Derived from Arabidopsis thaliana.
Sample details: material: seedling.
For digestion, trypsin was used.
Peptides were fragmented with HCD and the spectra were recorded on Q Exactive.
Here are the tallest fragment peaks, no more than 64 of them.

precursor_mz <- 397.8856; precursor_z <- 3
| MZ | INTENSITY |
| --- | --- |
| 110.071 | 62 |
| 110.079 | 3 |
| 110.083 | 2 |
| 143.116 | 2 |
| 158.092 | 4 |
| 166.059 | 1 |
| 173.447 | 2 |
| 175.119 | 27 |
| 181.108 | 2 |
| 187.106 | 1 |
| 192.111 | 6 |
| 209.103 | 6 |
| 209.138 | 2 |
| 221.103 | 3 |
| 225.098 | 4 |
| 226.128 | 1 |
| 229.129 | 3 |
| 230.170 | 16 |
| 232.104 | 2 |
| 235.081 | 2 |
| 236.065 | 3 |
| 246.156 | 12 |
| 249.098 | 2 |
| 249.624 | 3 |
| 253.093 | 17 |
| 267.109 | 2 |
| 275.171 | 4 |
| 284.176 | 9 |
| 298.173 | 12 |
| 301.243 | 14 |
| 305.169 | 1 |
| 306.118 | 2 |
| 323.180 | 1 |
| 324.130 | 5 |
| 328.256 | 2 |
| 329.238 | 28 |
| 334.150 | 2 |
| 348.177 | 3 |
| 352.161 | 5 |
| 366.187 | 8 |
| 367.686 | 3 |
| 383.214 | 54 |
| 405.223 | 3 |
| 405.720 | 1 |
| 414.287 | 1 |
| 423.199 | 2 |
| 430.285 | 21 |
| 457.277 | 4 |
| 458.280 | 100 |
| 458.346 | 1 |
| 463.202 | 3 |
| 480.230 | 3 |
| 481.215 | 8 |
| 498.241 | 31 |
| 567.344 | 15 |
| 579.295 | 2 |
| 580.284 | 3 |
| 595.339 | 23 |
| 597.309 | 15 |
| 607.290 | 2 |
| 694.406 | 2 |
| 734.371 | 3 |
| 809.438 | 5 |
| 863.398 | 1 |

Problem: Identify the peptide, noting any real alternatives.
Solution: (tmt)-VEHVDHAR 99%

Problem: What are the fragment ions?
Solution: {"175.119": "y1", "246.156": "y2", "383.214": "y3", "192.111": "y3 2+", "498.241": "y4", "249.624": "y4 2+", "597.309": "y5", "734.371": "y6", "367.686": "y6 2+", "329.238": "b1", "458.280": "b2", "595.339": "b3", "298.173": "b3 2+", "694.406": "b4", "809.438": "b5", "405.223": "b5 2+", "158.092": "y1-NH3", "229.129": "y2-NH3", "366.187": "y3-NH3", "480.230": "y4-H2O", "481.215": "y4-NH3", "579.295": "y5-H2O", "580.284": "y5-NH3", "301.243": "a1", "430.285": "a2", "567.344": "a3", "181.108": "int. HA-CO", "209.103": "int. HA", "225.098": "int. DH-CO", "249.098": "int. EH-H2O", "253.093": "int. DH", "267.109": "int. EH", "324.130": "int. DHA", "352.161": "int. HVD", "423.199": "int. VDHA", "110.071": "imm H", "230.170": "whole tag"}